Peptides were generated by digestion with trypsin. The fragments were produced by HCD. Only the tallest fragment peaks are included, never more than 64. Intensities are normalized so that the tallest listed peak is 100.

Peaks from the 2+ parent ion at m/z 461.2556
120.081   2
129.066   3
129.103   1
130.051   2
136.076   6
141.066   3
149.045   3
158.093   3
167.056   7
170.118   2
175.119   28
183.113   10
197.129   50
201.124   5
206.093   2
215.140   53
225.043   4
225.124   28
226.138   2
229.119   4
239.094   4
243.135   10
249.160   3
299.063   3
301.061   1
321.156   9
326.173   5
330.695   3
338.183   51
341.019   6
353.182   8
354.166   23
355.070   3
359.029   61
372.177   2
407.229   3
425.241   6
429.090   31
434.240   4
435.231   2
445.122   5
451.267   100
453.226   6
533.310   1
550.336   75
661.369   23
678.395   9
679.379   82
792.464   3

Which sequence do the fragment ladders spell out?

Neutral mass 920.497 Da (precursor m/z 461.2556, 2+).

The y series goes from the C-terminus, and its starting value is water plus a proton (19.018):
y1 175.119: +156.101 = R
y2 338.183: +163.064 = Y
y3 451.267: +113.084 = L/I
y4 550.336: +99.069 = V
y5 679.379: +129.043 = tentatively E
y6 792.464: +113.085 = L/I
MH+ - last y ion: 129.04 = E

Starting from a proton (1.007), the b series reads from the N-terminus:
b2 243.135: +242.128 = tentatively E + L/I, or K + N, order unknown
b3 372.177: +129.042 = tentatively E

Partial sequence: EL[gap 129.042]VLYR. Read L as L or I.

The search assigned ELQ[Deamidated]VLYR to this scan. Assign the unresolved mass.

- Q[Deamidated]: calculated 129.043, observed 129.042
The peptide's calculated mass is 920.497 Da.

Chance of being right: 99%
Peak labels:
136.076 imm Y
158.093 y1-NH3
175.119 y1
201.124 internal Q[Deamidated]V-CO
215.140 a2
225.124 b2-H2O
229.119 internal Q[Deamidated]V
243.135 b2
321.156 y2-NH3
338.183 y2
354.166 b3-H2O
372.177 b3
434.240 y3-NH3
451.267 y3
533.310 y4-NH3
550.336 y4
679.379 y5
792.464 y6